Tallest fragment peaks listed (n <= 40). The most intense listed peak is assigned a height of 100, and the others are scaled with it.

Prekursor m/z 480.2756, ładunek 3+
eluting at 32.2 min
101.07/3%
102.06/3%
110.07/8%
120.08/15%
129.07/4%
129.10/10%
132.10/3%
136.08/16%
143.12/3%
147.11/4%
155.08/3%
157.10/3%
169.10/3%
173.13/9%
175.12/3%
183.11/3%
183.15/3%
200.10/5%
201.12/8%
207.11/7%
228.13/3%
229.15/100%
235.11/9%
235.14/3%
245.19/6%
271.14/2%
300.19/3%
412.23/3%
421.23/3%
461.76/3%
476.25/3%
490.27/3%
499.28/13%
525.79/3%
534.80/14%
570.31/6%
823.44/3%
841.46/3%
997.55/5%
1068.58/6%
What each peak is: {"y1 +L": 132.10, "y2 +P": 229.15, "y3 +A": 300.19, "b7": 841.46, "b7^2": 421.23, "b9 +VG": 997.55, "b9^2": 499.28, "b10 +A": 1068.58, "b10^2": 534.80, "b11^2 +A": 570.31, "b7-H2O": 823.44, "b7-H2O^2": 412.23, "b8-H2O^2": 461.76, "b9-H2O^2": 490.27, "b10-H2O^2": 525.79, "GA-CO internal": 101.07, "GA internal": 129.07, "VG-CO internal": 129.10, "VG internal": 157.10, "AP internal": 169.10, "TV-CO internal": 173.13, "TV-H2O internal": 183.11, "GAA internal": 200.10, "TV internal": 201.12, "VGA internal": 228.13, "GAAA internal": 271.14, "immonium H": 110.07, "immonium F": 120.08}
Best hit: KVHDFLTVGAAAPL
Assignment confidence: good, 90%
Modifications: none
Elemental formula: C67H107N17O18
Monoisotopic mass: 1437.7980 Da
Share of listed intensity explained: 80%
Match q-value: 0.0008
Protein match: Aminotransferase (Cthe_2793, A3DJ63)
Protein's organism: Acetivibrio thermocellus
Neutral mass: 1437.805 Da
Peptide ends: one end was not made by the enzyme
Order not shown by the fragments: K1-T7, V8-G9

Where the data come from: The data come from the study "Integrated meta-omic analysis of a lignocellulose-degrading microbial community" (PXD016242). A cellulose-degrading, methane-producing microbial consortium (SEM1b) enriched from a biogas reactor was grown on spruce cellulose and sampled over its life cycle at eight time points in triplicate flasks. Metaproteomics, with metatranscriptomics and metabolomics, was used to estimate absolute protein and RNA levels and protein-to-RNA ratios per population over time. The sample: organism: SEM1b microbial consortium (Ruminiclostridium thermocellum, Coprothermobacter proteolyticus, Methanothermobacter thermautotrophicus and others); material: cells from culture; medium: spruce cellulose medium; time: 38 h. Protein cleavage by trypsin. The measurements used Q Exactive as the mass spectrometer and HCD for fragmentation.